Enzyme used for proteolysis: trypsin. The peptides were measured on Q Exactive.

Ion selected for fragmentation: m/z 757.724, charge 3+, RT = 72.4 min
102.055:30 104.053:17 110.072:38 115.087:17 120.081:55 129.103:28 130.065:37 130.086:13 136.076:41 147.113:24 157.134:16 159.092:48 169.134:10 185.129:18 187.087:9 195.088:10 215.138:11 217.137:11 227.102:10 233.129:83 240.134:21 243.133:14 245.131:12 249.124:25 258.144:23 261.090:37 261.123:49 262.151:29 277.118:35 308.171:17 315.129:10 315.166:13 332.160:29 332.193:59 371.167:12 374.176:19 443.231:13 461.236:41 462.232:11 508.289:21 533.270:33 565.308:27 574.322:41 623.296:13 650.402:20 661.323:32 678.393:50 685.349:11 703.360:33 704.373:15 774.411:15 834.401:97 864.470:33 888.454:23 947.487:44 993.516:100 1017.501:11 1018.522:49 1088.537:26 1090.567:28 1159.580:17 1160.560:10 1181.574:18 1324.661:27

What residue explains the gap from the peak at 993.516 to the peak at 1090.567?
Peak-to-peak difference 97.051; matches proline (P), residue mass 97.053.

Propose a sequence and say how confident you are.
GSILHGLWEPYAIMEIEGQK (99%)

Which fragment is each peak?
{"immonium E": 102.055, "immonium M": 104.053, "immonium H": 110.072, "y1-H2O": 129.103, "y1-NH3": 130.086, "immonium Y": 136.076, "y1": 147.113, "int AI-CO": 157.134, "immonium W": 159.092, "int AI": 185.129, "int HG": 195.088, "int EI-CO": 215.138, "int IM-CO": 217.137, "int EP": 227.102, "int PY-CO": 233.129, "b3-H2O": 240.134, "int EI": 243.133, "int IM": 245.131, "b3": 258.144, "int ME": 261.090, "int PY": 261.123, "int LHG": 308.171, "int EGQ": 315.129, "y3-NH3": 315.166, "int PYA": 332.160, "y3": 332.193, "int IME": 374.176, "y4": 461.236, "b5": 508.289, "b6": 565.308, "y5": 574.322, "a7": 650.402, "b7": 678.393, "y6-H2O": 685.349, "y6": 703.360, "y7": 834.401, "b8": 864.470, "y8": 947.487, "b9": 993.516, "y9": 1018.522, "b10": 1090.567, "y10": 1181.574, "b12": 1324.661}
Probably co-isolated: FEMAYNGIAIAAENLQAAESR, charge 3, m/z 757.04; its peaks: y2 262.151, b2 277.118, y4 462.232, y5 533.270, y6 661.323, y7 774.411, y8 888.454, y9 1017.501, y10 1088.537